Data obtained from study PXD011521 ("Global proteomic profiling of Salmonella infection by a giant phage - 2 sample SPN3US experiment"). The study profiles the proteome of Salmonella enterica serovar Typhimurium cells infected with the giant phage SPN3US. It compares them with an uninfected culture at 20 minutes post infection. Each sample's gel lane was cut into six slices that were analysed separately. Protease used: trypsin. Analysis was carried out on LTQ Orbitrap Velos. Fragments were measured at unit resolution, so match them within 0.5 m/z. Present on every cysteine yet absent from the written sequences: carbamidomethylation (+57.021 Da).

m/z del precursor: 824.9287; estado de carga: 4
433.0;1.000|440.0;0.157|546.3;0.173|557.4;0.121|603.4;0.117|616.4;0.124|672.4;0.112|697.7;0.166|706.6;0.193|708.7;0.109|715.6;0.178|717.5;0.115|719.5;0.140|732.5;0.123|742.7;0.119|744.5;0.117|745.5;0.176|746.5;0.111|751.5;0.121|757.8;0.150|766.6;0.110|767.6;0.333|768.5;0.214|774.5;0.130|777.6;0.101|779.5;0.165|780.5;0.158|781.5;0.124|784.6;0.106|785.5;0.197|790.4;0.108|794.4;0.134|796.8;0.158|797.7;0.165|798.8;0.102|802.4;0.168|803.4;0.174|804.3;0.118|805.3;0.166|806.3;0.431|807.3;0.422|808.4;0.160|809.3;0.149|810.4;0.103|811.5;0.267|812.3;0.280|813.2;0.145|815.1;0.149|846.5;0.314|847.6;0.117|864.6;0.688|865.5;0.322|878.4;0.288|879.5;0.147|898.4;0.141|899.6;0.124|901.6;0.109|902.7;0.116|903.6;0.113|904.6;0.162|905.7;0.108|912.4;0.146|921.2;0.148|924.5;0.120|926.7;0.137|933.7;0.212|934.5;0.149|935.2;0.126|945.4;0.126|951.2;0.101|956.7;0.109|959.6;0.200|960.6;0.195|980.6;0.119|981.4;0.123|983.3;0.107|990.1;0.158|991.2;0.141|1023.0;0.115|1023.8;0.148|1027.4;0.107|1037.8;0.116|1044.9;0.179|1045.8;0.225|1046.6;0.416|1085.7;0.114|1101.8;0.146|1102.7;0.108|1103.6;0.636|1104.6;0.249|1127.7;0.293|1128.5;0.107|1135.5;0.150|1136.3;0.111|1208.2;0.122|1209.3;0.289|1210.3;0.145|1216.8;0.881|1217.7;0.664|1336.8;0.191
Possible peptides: no confident match
Measured neutral mass: 3295.686 Da